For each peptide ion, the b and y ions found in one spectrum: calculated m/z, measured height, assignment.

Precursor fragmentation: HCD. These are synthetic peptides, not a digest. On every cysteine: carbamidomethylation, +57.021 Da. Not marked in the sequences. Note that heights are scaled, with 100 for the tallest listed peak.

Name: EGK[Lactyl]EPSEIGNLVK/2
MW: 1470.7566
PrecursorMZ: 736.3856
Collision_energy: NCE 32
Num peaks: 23
147.113 26 y1
187.071 2 b2
246.181 11 y2
359.265 2 y3
387.187 52 b3
415.182 5 b7++
473.308 1 y4
478.774 7 y9++
500.235 3 b9++
516.230 15 b4
530.330 20 y5
543.295 1 y10++
643.354 1 y11++
643.414 11 y6
700.315 3 b6
772.456 6 y7
829.357 2 b7
859.488 8 y8
942.441 1 b8
956.541 100 y9
1085.584 19 y10
1325.658 1 b12
1342.721 1 y12

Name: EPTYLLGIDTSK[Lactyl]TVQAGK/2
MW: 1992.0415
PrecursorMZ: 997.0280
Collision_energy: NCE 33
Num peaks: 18
147.113 42 y1
204.134 21 y2
227.103 9 b2
275.171 23 y3
328.150 12 b3
403.230 37 y4
491.214 26 b4
502.298 26 y5
603.346 37 y6
604.298 18 b5
717.382 10 b6
932.507 29 y17++
991.542 22 y9
1106.569 72 y10
1219.653 39 y11
1276.674 100 y12
1389.758 67 y13
1502.842 14 y14

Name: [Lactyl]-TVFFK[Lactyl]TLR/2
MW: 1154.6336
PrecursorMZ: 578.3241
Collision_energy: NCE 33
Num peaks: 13
174.076 3 b1
175.119 18 y1
273.145 20 b2
288.203 9 y2
368.721 8 y5++
389.251 23 y3
420.213 12 b3
442.255 7 y6++
567.281 2 b4
589.367 57 y4
736.435 91 y5
883.504 100 y6
982.572 11 y7

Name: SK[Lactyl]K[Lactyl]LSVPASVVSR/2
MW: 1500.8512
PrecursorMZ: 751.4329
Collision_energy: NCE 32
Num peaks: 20
175.119 21 y1
262.151 7 y2
288.155 41 b2
358.208 1 y7++
361.219 7 y3
451.259 1 y9++
460.288 6 y4
488.271 80 b3
547.320 4 y5
601.356 10 b4
607.859 1 y11++
618.357 3 y6
688.388 6 b5
715.410 100 y7
787.456 2 b6
814.478 20 y8
884.509 1 b7
901.510 71 y9
1014.594 54 y10
1214.710 33 y11

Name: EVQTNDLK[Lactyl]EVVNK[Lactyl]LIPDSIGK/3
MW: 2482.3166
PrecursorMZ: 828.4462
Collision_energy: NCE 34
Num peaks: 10
147.113 18 y1
204.134 14 y2
229.118 29 b2
308.669 12 y6++
357.177 19 b3
404.250 15 y4
616.330 100 y6
664.341 15 b11++
729.414 31 y7
842.498 19 y8

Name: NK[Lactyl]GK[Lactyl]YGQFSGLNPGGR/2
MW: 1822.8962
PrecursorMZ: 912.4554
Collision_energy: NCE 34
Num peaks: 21
175.119 15 y1
232.140 8 y2
289.162 8 y3
315.166 93 b2
372.188 29 b3
386.215 100 y4
500.258 30 y5
572.304 22 b4
606.288 2 b10++
613.342 6 y6
670.363 27 y7
735.367 6 b5
757.395 45 y8
792.389 4 b6
904.464 42 y9
1032.522 18 y10
1067.516 2 b8
1089.544 97 y11
1252.607 91 y12
1452.723 13 y13
1509.745 69 y14

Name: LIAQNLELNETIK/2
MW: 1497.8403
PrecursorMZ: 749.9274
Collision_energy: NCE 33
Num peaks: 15
147.113 15 y1
227.175 47 b2
260.197 7 y2
298.213 10 b3
361.245 9 y3
426.271 2 b4
490.287 7 y4
604.330 22 y5
717.414 100 y6
846.457 46 y7
959.541 30 y8
1073.584 55 y9
1201.642 17 y10
1272.679 63 y11
1385.763 2 y12

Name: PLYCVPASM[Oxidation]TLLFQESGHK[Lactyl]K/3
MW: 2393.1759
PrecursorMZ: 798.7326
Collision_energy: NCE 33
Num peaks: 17
147.113 44 y1
211.144 69 b2
347.229 26 y2
374.207 34 b3
443.225 23 y7++
484.288 16 y3
516.759 11 y8++
541.309 16 y4
628.341 34 y5
757.384 35 y6
881.446 34 y15++
885.442 28 y7
1032.511 100 y8
1145.595 69 y9
1258.679 23 y10
1359.727 13 y11
1761.884 12 y15

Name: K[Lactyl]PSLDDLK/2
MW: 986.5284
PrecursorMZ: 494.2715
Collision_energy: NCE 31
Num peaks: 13
147.113 66 y1
260.197 86 y2
298.176 31 b2
375.224 11 y3
385.208 10 b3
394.213 45 y7++
490.251 10 y4
498.292 4 b4
603.335 9 y5
613.319 16 b5
690.367 37 y6
728.346 39 b6
787.420 100 y7

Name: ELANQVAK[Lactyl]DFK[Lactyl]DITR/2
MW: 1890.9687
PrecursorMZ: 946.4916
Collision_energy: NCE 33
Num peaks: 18
175.119 15 y1
243.134 16 b2
276.167 9 y2
314.171 6 b3
389.251 18 y3
428.214 8 b4
504.278 14 y4
556.273 7 b5
655.341 3 b6
704.394 11 y5
851.462 31 y6
966.489 40 y7
1166.605 40 y8
1237.642 100 y9
1336.711 38 y10
1464.769 9 y11
1578.812 6 y12
1649.849 3 y13